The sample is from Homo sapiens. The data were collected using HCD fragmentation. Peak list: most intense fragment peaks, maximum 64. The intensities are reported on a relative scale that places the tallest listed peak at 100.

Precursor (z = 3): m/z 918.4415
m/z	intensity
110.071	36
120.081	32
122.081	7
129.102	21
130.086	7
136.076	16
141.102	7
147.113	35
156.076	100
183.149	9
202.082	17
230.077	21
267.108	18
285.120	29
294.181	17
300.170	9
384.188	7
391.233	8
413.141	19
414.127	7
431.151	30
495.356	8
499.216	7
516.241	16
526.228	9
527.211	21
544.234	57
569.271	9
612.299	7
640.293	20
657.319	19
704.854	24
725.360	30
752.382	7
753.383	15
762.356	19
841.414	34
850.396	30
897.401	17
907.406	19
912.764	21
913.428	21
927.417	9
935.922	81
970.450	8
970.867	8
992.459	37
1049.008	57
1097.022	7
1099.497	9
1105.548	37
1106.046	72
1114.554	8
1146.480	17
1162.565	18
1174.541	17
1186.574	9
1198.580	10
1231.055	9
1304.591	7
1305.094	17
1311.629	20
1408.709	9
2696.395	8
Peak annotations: [(156.076, "y1"), (285.120, "y2"), (384.188, "y3"), (569.271, "y5"), (725.360, "y7"), (1198.580, "y11"), (1311.629, "y12"), (907.406, "y17++"), (935.922, "y18++"), (992.459, "y19++"), (1049.008, "y20++"), (1105.548, "y21++"), (230.077, "b2"), (431.151, "b4"), (544.234, "b5"), (657.319, "b6"), (267.108, "y2-H2O"), (927.417, "y18-NH3++"), (1097.022, "y21-NH3++"), (413.141, "b4-H2O"), (414.127, "b4-NH3"), (526.228, "b5-H2O"), (527.211, "b5-NH3"), (640.293, "b6-NH3"), (752.382, "b7-H2O"), (753.383, "b7-NH3"), (913.428, "b17-NH3++"), (202.082, "a2"), (516.241, "a5"), (912.764, "p-NH3+++"), (110.071, "imm. H"), (1106.046, "y21++ iso1")]
Plausible peptides:
  DNSNIILLGDSQGDLRMADGVANVEH, secure, 99%
Modified residues: none; Molecular formula: C113H185N35O43S; Matched intensity: 66%; Cleavages seen: 14 of 25; Residues whose order the peaks leave open: D1-N2, S3-N4, D10-D14, R16-D19, G20-V21, A22-N23